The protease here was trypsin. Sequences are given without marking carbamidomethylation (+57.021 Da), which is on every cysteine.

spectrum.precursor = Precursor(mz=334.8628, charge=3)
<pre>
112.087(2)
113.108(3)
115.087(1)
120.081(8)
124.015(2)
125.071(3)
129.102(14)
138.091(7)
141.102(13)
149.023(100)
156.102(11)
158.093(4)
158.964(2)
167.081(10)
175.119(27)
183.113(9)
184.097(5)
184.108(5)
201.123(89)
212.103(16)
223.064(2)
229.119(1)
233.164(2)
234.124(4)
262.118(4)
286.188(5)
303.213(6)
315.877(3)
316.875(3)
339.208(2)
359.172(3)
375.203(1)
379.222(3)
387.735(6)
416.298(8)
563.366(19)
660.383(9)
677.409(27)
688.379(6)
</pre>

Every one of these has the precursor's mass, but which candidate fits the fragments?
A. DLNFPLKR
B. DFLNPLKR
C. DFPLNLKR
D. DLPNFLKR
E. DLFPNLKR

Candidate D, DLPNFLKR. Matched b and y ion counts: 5 for A, 3 for B, 3 for C, 8 for D and 5 for E.

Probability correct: 0.99
Peaks accounted for: 112.087 is imm(R-NH3), 120.081 is imm(F), 158.093 is y1-NH3, 175.119 is y1, 184.108 is PN-CO internal, 201.123 is a2, 212.103 is PN internal, 229.119 is b2, 234.124 is NF-CO internal, 262.118 is NF internal, 286.188 is y2-NH3, 303.213 is y2, 339.208 is y5++, 359.172 is PNF internal, 375.203 is NFL internal, 379.222 is y6-NH3++, 387.735 is y6++, 416.298 is y3, 563.366 is y4, 660.383 is y5-NH3, 677.409 is y5